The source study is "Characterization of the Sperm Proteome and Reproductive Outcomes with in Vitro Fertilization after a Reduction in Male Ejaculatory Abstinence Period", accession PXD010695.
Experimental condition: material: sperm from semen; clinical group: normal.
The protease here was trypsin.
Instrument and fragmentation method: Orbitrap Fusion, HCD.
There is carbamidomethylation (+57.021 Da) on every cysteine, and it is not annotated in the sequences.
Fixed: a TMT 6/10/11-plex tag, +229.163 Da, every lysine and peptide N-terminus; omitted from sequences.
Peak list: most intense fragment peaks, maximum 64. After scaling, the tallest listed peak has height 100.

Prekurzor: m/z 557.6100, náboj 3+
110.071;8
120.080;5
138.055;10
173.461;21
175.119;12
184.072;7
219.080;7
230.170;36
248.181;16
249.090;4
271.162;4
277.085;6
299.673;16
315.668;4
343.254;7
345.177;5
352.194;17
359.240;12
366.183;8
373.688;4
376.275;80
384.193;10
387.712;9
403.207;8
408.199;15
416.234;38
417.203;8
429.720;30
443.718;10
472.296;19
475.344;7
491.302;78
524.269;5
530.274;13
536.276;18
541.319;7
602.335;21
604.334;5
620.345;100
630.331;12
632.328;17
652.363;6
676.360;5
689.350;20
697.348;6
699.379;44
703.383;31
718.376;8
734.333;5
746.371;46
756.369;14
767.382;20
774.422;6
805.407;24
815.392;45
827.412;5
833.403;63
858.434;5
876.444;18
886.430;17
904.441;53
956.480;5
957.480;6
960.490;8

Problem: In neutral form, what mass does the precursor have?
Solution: 1669.808 Da, where the mass equals 3 times (m/z − 1.00728).

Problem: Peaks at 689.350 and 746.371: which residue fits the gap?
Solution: Between the peaks lies a gap of 57.021, matching glycine (G), for which the residue mass is 57.021.

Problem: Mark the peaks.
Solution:
ion	m/z
internal-AM(ox)	219.08
tag ion	230.17
internal-M(ox)E-CO	249.09
internal-M(ox)E	277.09
b1	343.25
y4-CH4SO²⁺	352.19
y1	376.28
y4²⁺	384.19
b2	472.30
y2	491.30
prec-CH4SO³⁺	536.28
y3-H2O	602.34
a3	604.33
y3	620.35
b3	632.33
b4	689.35
y4-CH4SO	703.38
a5	718.38
b5	746.37
y4	767.38
y5-CH4SO	774.42
a6	805.41
b6-H2O	815.39
b6	833.40
a7	876.44
b7-H2O	886.43
b7	904.44

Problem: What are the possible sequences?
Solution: LECGGSAM(ox)EDK (99%)
Probably co-isolated: ADPQDALR [z=2] - y1 175.12, y3 359.24, b2 416.23, y6 699.38, b5 756.37, b6 827.41